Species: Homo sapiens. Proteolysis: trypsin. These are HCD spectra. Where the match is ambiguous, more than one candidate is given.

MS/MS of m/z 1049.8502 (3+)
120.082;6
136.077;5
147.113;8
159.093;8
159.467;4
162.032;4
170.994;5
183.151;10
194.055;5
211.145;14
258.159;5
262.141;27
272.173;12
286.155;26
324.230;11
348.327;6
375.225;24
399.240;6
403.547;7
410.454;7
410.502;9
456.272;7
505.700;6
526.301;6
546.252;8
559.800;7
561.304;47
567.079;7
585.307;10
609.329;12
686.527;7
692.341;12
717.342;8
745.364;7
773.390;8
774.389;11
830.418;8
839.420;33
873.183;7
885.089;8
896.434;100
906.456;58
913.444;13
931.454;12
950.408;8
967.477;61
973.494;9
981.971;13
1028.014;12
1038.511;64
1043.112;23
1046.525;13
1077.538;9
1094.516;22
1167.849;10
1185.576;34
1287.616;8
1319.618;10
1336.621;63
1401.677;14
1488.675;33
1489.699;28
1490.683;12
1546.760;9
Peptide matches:
1) VWLGETSSAYGGGAPLLSDTFAAGFMWLDK, probability 0.99
Mods: none | Molecular formula: C146H211N33O43S | Bond coverage: 19 of 29 | Source protein: Heparanase (HPSE, Q9Y251) | Measured neutral mass: 3146.529 Da
Fragment assignments:
  120.082 imm F
  136.077 imm Y
  147.113 y(1)
  159.093 imm W
  183.151 int(PL-CO)
  211.145 int(PL)
  258.159 a(2)
  262.141 y(2)
  286.155 b(2)
  324.230 int(PLL)
  375.225 y(3)
  399.240 b(3)
  561.304 y(4)
  585.307 b(5)
  692.341 y(5)
  773.390 b(7)
  839.420 y(6)
  896.434 y(7)
  906.456 y(16)++
  913.444 b(9)-H2O
  931.454 b(9)
  967.477 y(8)
  1038.511 y(9)
  1094.516 b(10)
  1185.576 y(10)
  1336.621 b(14)
  1488.675 y(13)
  1546.760 b(16)